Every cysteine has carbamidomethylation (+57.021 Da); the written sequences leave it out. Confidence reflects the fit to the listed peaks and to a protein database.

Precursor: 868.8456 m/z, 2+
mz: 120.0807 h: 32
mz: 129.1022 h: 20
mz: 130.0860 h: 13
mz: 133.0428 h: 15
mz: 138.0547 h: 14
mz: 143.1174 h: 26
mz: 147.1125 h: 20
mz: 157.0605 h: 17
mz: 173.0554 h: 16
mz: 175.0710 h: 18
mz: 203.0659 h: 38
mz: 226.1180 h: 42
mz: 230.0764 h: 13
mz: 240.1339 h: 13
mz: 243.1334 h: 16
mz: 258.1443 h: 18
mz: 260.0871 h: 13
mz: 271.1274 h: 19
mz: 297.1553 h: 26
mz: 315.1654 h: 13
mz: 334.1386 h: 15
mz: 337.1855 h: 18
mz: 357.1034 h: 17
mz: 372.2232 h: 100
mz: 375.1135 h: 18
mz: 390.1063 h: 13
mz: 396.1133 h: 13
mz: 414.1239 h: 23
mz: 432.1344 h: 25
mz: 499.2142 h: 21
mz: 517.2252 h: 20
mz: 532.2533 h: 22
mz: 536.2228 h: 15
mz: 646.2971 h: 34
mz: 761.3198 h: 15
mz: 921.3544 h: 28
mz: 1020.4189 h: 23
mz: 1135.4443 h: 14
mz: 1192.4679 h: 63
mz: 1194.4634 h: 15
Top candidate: SDGDGIGDVCDNCPQK 99%
Mods: only the fixed ones
Molecular formula: C66H105N21O30S2
Monoisotopic mass: 1735.6778 Da
Bonds covered: 13 of 15
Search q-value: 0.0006
Peptide ends: one end was not made by the enzyme
Order not shown by the fragments: S1-D2, P14-Q15
Ion assignments: y3 = 372.22; y10 = 1192.47; int. PQ = 226.12; b2 = 203.07; y5 = 646.30; y7 = 921.35; b5 = 432.13; b5-H2O = 414.12; y8 = 1020.42; y4 = 532.25; y1 = 147.11; y1-H2O = 129.10; y2-NH3 = 258.14; b4 = 375.11; a2 = 175.07; b4-H2O = 357.10; int. DG = 173.06; imm(C(cam)) = 133.04; y6 = 761.32; y9 = 1135.44; y1-NH3 = 130.09; b3 = 260.09; int. DN = 230.08; int. CDN = 390.11

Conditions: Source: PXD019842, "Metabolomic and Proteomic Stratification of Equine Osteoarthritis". Sample species: Equus caballus. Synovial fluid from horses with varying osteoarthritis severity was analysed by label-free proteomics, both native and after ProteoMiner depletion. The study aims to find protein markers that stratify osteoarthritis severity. The sample: material: synovial fluid; extract: ProteoMiner depleted. The proteins underwent trypsin digestion. Data were collected on Q Exactive.